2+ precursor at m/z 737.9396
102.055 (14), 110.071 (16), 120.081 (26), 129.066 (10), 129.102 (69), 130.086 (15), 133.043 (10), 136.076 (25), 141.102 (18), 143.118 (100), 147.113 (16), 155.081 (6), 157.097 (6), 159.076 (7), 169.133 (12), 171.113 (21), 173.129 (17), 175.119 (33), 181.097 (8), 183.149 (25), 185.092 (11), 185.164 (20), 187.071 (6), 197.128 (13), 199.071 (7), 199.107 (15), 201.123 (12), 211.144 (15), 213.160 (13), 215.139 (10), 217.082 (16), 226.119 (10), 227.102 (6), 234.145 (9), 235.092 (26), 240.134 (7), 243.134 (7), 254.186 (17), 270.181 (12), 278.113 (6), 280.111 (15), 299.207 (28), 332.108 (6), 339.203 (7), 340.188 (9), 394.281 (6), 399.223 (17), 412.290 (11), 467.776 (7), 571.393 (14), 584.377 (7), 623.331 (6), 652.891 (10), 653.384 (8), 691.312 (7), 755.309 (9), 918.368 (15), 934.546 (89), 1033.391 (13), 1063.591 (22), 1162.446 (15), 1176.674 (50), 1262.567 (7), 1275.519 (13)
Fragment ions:
y(1) +R	175.119
y(5)	571.393
y(8) +PHE	934.546
y(8)(2+)	467.776
y(9) +E	1063.591
y(10) +L	1176.674
y(11)(2+) +K	652.891
b(1) +(cam)-L	171.113
b(2) +K	299.207
b(3) +L	412.290
b(3)-H2O	394.281
a(1)	143.118
int LEP	340.188
immonium E	102.055
immonium H	110.071
Ranking:
1. (cam)-LKLEPHEGLLLR (more likely than not, 80%)
2. another sequence or form (less likely, 20%)
Measured neutral mass: 1473.865 Da

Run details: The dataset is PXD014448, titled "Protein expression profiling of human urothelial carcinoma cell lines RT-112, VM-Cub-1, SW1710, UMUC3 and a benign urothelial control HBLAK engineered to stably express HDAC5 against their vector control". This sample is of Homo sapiens origin. Experimental condition: strain: VM-CUB-1; material: cultured cells; genotype: empty vector control; health: urothelial carcinoma; medium: DMEM GlutaMAX with 10% fetal calf serum. Digestion of the proteins employed trypsin. MS/MS on Q Exactive, fragmentation by HCD.